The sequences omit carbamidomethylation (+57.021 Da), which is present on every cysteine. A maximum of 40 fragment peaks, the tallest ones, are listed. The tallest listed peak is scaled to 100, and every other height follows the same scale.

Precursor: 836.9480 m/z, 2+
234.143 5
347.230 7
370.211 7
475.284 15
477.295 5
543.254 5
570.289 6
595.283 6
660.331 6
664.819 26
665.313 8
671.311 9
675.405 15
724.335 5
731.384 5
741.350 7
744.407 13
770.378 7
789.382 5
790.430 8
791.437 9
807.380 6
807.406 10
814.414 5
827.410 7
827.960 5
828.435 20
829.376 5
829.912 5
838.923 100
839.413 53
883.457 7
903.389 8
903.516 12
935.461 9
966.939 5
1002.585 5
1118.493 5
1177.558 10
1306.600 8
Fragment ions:
y2+ 234.14
y3+ 347.23
y5+ 475.28
b5+ 543.25
b6+ 671.31
y7+ 675.41
y14++ 744.41
b7+ 770.38
y8+ 790.43
precursor-NH3++ 828.44
b8+ 883.46
y9+ 903.52
y10+ 1002.59
Ranking:
1) GQNKDQVIN[Deamidated]SIGALSK (confidence 0.50)
2) GQNKDQVLN[Deamidated]SIGALSK (confidence 0.50)
Precursor neutral mass: 1671.881 Da

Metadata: Taxonomy: Adineta vaga. Sample conditions: material: whole animal soluble protein extract. Protease for the digest: trypsin. Mass spectrometer used: timsTOF Pro.